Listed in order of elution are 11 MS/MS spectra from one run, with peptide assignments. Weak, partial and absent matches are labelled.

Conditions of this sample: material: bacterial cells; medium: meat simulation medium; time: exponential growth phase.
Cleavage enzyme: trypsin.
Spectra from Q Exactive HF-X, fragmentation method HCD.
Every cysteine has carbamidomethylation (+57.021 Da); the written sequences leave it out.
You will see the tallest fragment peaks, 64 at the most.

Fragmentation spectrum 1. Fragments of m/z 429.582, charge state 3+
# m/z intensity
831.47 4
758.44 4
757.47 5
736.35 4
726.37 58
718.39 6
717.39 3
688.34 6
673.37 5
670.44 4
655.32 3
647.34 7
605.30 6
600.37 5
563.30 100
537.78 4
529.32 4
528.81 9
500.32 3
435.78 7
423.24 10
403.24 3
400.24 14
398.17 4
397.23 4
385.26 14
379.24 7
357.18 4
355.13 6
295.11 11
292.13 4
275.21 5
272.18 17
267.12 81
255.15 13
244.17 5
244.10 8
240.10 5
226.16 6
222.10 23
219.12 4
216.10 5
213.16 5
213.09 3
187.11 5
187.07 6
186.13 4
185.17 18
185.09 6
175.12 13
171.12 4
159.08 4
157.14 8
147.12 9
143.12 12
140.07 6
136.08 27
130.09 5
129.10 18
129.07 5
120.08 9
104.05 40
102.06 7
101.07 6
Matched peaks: a1 at 101.07, imm. E at 102.06, y1-H2O at 129.10, y1-NH3 at 130.09, y1 at 147.12, b2-NH3 at 213.09, y2-H2O at 226.16, y2 at 244.17, y7++ at 379.24, b4-H2O at 398.17, prec-H2O+++ at 423.24, y8++ at 435.78, y4 at 500.32, y10++ at 528.81, y6 at 670.44, y7 at 757.47
Best hit: QTGELSGLKQPK isolated at M+1
Reliability: fairly high, 90%
From protein: Cellobiose phosphorylase (CNY62_02920, A0A291KDV8)
Residues: 194-205
Organism: Brochothrix thermosphacta
Neutral mass: 1285.724 Da (M+1 peak)

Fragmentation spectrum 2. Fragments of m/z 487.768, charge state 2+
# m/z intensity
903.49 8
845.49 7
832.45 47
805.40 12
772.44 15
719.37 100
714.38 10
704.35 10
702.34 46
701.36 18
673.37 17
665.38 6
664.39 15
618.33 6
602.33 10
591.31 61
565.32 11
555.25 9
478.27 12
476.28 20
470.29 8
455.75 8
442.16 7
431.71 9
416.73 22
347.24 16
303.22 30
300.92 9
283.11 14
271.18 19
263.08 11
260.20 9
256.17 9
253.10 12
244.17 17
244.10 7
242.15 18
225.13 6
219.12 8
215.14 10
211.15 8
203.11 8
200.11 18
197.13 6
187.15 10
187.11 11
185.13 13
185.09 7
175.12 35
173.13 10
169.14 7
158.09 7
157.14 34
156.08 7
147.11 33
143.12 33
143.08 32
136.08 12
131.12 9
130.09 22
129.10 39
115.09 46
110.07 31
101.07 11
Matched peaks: imm. Q at 101.07, a2 at 115.09, y1-H2O at 129.10, y1-NH3 at 130.09, b2 at 143.08, y1 at 147.11, int(AI-CO) at 157.14, int(AI) at 185.13, int(IQ) at 242.15, int(QN[Deamidated]) at 244.10, b3 at 256.17, y2 at 260.20, y3 at 347.24, y7++ at 416.73, y4 at 476.28, y5 at 591.31, y6-H2O at 701.36, y6-NH3 at 702.34, y6 at 719.37, y7 at 832.45, y8 at 903.49
Best hit: AAIQN[Deamidated]ESIK
Reliability: high, 99%
From protein: GatB/YqeY domain-containing protein (yqeY, A0A1D2LUX2)
Residues: 31-39
Organism: Brochothrix thermosphacta
Neutral mass: 973.521 Da

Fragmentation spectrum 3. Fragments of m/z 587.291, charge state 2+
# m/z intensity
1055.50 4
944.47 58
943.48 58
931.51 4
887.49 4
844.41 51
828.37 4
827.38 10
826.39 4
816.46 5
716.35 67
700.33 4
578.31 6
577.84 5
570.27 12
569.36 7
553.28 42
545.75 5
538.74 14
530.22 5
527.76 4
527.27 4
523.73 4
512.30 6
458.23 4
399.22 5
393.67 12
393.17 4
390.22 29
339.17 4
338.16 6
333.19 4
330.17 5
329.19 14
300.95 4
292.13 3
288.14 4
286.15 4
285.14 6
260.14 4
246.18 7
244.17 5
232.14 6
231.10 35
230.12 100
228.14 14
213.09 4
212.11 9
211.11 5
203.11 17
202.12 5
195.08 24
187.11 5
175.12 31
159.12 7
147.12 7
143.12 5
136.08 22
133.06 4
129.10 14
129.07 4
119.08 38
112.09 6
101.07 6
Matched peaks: imm. Q at 101.07, imm. R-NH3 at 112.09, imm. Y at 136.08, y1 at 175.12, a2 at 203.11, b2-H2O at 213.09, int(VQ) at 228.14, b2 at 231.10, y2 at 232.14, int(QY) at 292.13, b3 at 330.17, y3 at 333.19, y4 at 390.22, b4 at 458.23, y9-H2O++ at 527.76, y5 at 553.28, y6 at 716.35, y7-NH3 at 827.38, y7 at 844.41, y8 at 943.48, y9-NH3 at 1055.50
Best hit: TQ[Deamidated]VQYYGTGR
Reliability: low, 60%
Runners-up: TQVQYYGTGR isolated at M+1, very low, 25%; none of these, very low, 15%
From protein: Small ribosomal subunit protein uS9 (rpsI, A0A1D2KUU8)
Residues: 2-11
Organism: Brochothrix thermosphacta
Neutral mass: 1172.567 Da

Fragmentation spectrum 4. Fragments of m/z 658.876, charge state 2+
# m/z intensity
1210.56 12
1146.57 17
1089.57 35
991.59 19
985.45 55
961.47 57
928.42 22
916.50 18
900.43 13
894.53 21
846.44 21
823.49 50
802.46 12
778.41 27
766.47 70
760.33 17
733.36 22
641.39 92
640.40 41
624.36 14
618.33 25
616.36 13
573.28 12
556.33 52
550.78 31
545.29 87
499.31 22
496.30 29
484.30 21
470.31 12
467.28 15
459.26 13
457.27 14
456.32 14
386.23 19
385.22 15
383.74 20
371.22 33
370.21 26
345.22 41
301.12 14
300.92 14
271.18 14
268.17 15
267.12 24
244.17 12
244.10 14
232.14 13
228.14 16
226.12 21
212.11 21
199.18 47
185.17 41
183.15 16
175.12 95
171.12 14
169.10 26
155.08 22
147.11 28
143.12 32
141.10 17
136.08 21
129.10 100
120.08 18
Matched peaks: y1 at 175.12, a2 at 199.18, y2 at 232.14, b4 at 470.31, y10++ at 545.29, y6 at 618.33, y7 at 733.36, y8 at 846.44, y9 at 961.47, y10 at 1089.57
Best hit: IIKDLDASVEGR isolated at M+1
Reliability: high, 99%
From protein: Hypoxanthine phosphoribosyltransferase (hpt, A0A1D2L0M0)
Residues: 81-92
Organism: Brochothrix thermosphacta
Neutral mass: 1315.737 Da (M+1 peak)

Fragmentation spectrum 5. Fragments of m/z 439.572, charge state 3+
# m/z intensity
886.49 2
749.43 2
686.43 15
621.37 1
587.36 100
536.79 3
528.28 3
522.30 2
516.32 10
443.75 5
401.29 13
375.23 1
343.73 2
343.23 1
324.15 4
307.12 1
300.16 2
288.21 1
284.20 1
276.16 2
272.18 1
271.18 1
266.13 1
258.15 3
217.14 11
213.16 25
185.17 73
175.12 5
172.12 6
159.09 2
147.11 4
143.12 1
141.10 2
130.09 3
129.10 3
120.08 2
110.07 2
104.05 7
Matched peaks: imm. M at 104.05, imm. H at 110.07, imm. F at 120.08, y1-H2O at 129.10, y1-NH3 at 130.09, y1 at 147.11, imm. W at 159.09, a2 at 217.14, y2-H2O at 258.15, y2 at 276.16, y3 at 375.23, y7++ at 443.75, y4 at 522.30, y8-NH3++ at 528.28, y8++ at 536.79, y5 at 621.37, y6 at 749.43, y7 at 886.49
Best hit: MIWHQVFVEK
Reliability: high, 99%
From protein: asparagine synthase (glutamine-hydrolyzing) (asnB, A0A1D2LRT6)
Residues: 606-615
Organism: Brochothrix thermosphacta
Neutral mass: 1315.694 Da

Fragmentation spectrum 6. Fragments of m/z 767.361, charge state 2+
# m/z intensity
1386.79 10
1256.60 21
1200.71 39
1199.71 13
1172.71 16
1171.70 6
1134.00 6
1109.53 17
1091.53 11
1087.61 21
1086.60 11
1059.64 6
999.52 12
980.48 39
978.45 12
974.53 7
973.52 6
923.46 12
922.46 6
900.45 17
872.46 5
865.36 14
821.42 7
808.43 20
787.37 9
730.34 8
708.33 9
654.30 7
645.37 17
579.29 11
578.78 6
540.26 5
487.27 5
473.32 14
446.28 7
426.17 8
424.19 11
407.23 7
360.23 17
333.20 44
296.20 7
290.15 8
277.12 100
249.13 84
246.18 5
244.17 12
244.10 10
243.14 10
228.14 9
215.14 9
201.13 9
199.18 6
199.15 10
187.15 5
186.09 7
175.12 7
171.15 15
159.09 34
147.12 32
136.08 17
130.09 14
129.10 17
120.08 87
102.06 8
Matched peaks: imm. E at 102.06, imm. F at 120.08, y1-H2O at 129.10, y1-NH3 at 130.09, imm. Y at 136.08, y1 at 147.12, int(IN) at 228.14, y2 at 246.18, a2 at 249.13, b2 at 277.12, y3 at 360.23, b3 at 424.19, y4 at 473.32, y6 at 645.37, y7 at 808.43, y8 at 923.46, y9 at 980.48, y10 at 1109.53, y11 at 1256.60
Best hit: FEFEGDYGDINVK isolated at M+1
Reliability: high, 99%
Neutral mass: 1532.707 Da (M+1 peak)

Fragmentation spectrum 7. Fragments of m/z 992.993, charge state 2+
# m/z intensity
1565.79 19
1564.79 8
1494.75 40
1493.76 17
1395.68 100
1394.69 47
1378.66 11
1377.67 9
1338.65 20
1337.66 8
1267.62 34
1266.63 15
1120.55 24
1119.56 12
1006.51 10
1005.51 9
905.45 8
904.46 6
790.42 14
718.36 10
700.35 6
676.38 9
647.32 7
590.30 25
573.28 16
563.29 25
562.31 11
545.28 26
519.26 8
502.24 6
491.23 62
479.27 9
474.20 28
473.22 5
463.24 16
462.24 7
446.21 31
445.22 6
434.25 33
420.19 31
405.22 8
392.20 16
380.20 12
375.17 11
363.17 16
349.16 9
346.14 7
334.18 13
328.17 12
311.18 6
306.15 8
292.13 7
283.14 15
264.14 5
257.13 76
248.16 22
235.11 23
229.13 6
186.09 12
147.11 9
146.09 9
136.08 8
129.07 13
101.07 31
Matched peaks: a2 at 101.07, b2 at 129.07, imm. Y at 136.08, y1 at 147.11, int(GQ) at 186.09, a3 at 229.13, int(YA) at 235.11, y2 at 248.16, b3 at 257.13, int(QY-CO) at 264.14, int(QY) at 292.13, int(YAV) at 334.18, int(GQY) at 349.16, int(QYA) at 363.17, a4 at 392.20, b4 at 420.19, y3 at 434.25, int(QYAV) at 462.24, a5 at 463.24, b5-H2O at 473.22, b5 at 491.23, y4-H2O at 545.28, a6 at 562.31, y4 at 563.29, b6-NH3 at 573.28, b6 at 590.30, b7 at 647.32, y5 at 676.38, b8-H2O at 700.35, b8 at 718.36, y6 at 790.42, y7 at 905.45, y8 at 1006.51, y9 at 1120.55, y10 at 1267.62, y11 at 1338.65, y12-H2O at 1377.67, y12-H2O 13C at 1378.66, y12 at 1395.68, y13 at 1494.75, y14 at 1565.79
Best hit: AGQYAVGAFNTN[Deamidated]NLEWTK
Reliability: low, 45%
Runners-up: AGQYAVGAFN[Deamidated]TNNLEWTK, very low, 35%; AGQYAVGAFNTNNLEWTK isolated at M+1, very low, 10%
Neutral mass: 1983.971 Da

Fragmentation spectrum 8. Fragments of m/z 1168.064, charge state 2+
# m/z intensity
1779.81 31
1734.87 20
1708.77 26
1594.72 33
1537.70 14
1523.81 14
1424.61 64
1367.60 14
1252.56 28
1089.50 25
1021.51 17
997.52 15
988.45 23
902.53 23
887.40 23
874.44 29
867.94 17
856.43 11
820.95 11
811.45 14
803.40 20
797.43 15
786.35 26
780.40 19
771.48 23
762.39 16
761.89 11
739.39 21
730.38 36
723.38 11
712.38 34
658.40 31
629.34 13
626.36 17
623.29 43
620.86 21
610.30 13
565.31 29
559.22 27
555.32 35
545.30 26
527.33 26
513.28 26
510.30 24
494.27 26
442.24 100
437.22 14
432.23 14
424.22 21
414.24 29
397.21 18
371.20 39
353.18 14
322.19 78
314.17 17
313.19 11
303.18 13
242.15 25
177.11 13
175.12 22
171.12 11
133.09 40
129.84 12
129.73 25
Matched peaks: int(GL) at 171.12, y1 at 175.12, b3 at 242.15, int(LEA) at 314.17, y2 at 322.19, b4-H2O at 353.18, b4 at 371.20, a5 at 414.24, b5-H2O at 424.22, y3 at 437.22, b5 at 442.24, a6 at 527.33, b6 at 555.32, y5 at 623.29, b7 at 626.36, b8-NH3 at 723.38, b9-NH3 at 780.40, y6 at 786.35, b9 at 797.43, y7 at 887.40, y8 at 988.45, y9 at 1089.50, y10 at 1252.56, y11 at 1367.60, y12 at 1424.61, y13 at 1537.70, y14 at 1594.72, y15 at 1708.77, y16 at 1779.81
Best hit: AGLEAIANGLGDYTTTYGEDFR isolated at M+1
Reliability: high, 99%
From protein: 3D-(3,5/4)-trihydroxycyclohexane-1,2-dione acylhydrolase (Decyclizing) (iolD, A0A1D2LCV4)
Residues: 347-368
Organism: Brochothrix thermosphacta
Neutral mass: 2334.113 Da (M+1 peak)

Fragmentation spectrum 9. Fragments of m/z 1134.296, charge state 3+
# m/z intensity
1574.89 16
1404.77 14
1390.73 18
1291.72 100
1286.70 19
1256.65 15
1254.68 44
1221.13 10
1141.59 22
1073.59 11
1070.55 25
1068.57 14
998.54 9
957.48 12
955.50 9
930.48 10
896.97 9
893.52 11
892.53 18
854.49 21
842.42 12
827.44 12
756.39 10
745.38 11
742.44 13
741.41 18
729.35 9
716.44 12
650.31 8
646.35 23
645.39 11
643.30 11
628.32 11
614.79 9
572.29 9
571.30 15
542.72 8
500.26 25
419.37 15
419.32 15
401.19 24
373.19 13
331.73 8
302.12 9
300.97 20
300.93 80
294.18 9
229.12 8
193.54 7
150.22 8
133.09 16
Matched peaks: y2 at 294.18, int(PM[Oxidation]G) at 302.12, int(PM[Oxidation]GV) at 401.19, int(PM[Oxidation]GVV) at 500.26, b10++ at 571.30, y12++ at 646.35, b6 at 729.35, y8 at 892.53, b8 at 957.48, b9 at 1070.55, b10 at 1141.59, b11 at 1254.68, y12 at 1291.72, y13 at 1404.77, y15 at 1574.89
Best hit: DEENKIIDIAIPM[Oxidation]GVVAGLIPSTNPTSTVIFK isolated at M+2
Reliability: fairly high, 90%
From protein: Acetaldehyde dehydrogenase (BTBSAS_20015, A0A1D2LUF8)
Residues: 94-125
Organism: Brochothrix thermosphacta
Neutral mass: 3399.866 Da (M+2 peak)

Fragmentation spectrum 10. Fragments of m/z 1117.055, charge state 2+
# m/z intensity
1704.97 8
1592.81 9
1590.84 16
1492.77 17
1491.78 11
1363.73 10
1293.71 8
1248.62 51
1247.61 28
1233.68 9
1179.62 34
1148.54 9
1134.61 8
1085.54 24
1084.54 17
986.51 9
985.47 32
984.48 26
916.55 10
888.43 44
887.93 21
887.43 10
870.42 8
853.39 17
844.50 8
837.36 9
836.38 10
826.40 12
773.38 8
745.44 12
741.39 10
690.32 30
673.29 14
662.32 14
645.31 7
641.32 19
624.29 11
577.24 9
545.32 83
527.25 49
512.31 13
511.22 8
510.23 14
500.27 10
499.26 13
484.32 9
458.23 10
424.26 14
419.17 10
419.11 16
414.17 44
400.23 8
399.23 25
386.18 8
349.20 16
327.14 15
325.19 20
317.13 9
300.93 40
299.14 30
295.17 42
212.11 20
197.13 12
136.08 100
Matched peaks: imm. Y at 136.08, y2 at 295.17, b4 at 399.23, int(PSDN) at 414.17, y3 at 458.23, a5 at 484.32, b5 at 512.31, int(PSDNL) at 527.25, int(PSDNLY) at 690.32, b7 at 773.38, b8-H2O at 870.42, y7 at 887.43, b8 at 888.43, y8 at 984.48, b9 at 985.47, b10 at 1084.54, b10 13C at 1085.54, b11 at 1247.61, b11 13C at 1248.62
Best hit: LGLDITCDPVYPSDNLYYI isolated at M+2
Reliability: high, 99%
From protein: DUF1846 domain-containing protein (BTBSAS_50129, A0A1D2LNM7)
Residues: 484-502
Organism: Brochothrix thermosphacta
Neutral mass: 2232.095 Da (M+2 peak)

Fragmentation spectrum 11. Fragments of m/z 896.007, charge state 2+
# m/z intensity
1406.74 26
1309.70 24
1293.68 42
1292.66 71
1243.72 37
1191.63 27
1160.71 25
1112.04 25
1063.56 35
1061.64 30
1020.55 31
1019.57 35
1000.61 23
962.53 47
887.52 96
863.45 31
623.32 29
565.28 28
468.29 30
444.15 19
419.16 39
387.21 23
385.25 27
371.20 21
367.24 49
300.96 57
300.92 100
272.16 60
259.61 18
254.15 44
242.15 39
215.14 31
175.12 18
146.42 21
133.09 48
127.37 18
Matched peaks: y1 at 175.12, b3-H2O at 254.15, b3 at 272.16, b4-H2O at 367.24, b4 at 385.25, y4 at 565.28, y7 at 863.45, y8 at 962.53, y9 at 1063.56, y10 at 1191.63, y11 at 1292.66
Best hit: GITILTQTVNALFNER isolated at M+1
Reliability: fairly high, 90%
Neutral mass: 1789.999 Da (M+1 peak)